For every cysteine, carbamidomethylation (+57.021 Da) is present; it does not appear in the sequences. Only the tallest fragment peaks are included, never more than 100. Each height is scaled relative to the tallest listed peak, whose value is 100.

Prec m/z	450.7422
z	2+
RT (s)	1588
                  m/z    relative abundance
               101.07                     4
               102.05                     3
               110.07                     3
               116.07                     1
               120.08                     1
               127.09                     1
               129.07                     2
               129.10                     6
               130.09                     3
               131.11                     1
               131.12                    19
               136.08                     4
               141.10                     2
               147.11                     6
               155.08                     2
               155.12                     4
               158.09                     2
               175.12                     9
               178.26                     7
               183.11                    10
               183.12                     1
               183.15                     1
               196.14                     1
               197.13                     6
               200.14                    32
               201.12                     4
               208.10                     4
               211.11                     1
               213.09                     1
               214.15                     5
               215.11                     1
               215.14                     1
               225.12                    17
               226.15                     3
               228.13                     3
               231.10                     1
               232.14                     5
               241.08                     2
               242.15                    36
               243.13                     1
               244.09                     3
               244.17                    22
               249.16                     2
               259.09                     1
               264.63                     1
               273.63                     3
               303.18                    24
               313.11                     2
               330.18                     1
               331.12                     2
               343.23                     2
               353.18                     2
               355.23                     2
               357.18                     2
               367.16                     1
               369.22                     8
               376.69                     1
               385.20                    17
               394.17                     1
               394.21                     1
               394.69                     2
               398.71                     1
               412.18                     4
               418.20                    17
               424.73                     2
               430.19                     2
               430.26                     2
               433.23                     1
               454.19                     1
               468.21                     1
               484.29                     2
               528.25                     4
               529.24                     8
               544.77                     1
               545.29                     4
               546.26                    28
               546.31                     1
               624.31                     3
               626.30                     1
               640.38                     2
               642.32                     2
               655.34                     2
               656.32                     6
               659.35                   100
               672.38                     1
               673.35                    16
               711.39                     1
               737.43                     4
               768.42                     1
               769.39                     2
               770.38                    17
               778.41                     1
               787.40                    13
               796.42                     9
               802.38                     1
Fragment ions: 147.11 [y1 +K] | 244.17 [y2 +P] | 343.23 [y3 +V] | 430.26 [y4 +S] | 545.29 [y5 +D] | 673.35 [y6 +Q] | 228.13 [b2 +NI] | 129.10 [y1-18] | 130.09 [y1-17] | 226.15 [y2-18] | 655.34 [y6-18] | 656.32 [y6-17] | 768.42 [y7-18] | 211.11 [b2-17] | 454.19 [b4-17] | 200.14 [a2] | 313.11 [QDS-18 internal] | 331.12 [QDS internal] | 357.18 [IQD internal] | 430.19 [QDSV internal] | 101.07 [imm Q]
First choice: NIQDSVPK 99%
Modified residues: none; Formula: C38H65N11O14; Cleavages seen: 6 of 7; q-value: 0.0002; Precursor neutral mass: 899.470 Da
Probable second peptide in the scan: IQLQDAGR (2+), giving 175.12 [y1] | 232.14 [y2] | 242.15 [b2] | 303.18 [y3] | 355.23 [b3] | 418.20 [y4] | 546.26 [y5] | 659.35 [y6] | 787.40 [y7]

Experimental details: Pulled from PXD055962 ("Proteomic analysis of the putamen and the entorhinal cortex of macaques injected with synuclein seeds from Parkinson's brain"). The sample: organism: Papio (baboon). Proteolysis: trypsin. Spectra were acquired by HCD fragmentation; the instrument was Orbitrap Fusion Lumos.